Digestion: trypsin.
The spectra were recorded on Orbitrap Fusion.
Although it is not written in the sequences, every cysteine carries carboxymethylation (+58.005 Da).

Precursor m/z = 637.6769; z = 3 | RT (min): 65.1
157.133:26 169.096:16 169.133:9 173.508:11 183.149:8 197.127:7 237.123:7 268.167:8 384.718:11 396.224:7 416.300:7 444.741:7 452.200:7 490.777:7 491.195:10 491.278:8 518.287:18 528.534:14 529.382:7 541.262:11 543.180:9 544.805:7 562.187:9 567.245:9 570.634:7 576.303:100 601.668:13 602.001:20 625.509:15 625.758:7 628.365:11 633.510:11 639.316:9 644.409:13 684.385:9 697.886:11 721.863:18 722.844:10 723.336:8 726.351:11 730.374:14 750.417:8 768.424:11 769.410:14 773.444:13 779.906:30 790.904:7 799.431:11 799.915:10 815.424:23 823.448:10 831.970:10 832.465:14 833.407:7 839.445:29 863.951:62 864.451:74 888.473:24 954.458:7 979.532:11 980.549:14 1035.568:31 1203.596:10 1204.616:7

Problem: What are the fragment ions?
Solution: 416.300: y3; 529.382: y4; 644.409: y5; 773.444: y6; 888.473: y7; 444.741: y7++; 544.805: y9++; 730.374: y12++; 779.906: y13++; 815.424: y14++; 863.951: y15++; 576.303: y15+++; 721.863: y12-NH3++; 157.133: a2; 268.167: internal-PAV; 396.224: internal-PAVQ; 864.451: y15++ M+1

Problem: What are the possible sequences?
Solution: ALPAVQQDSLDEDLIRK (0.99)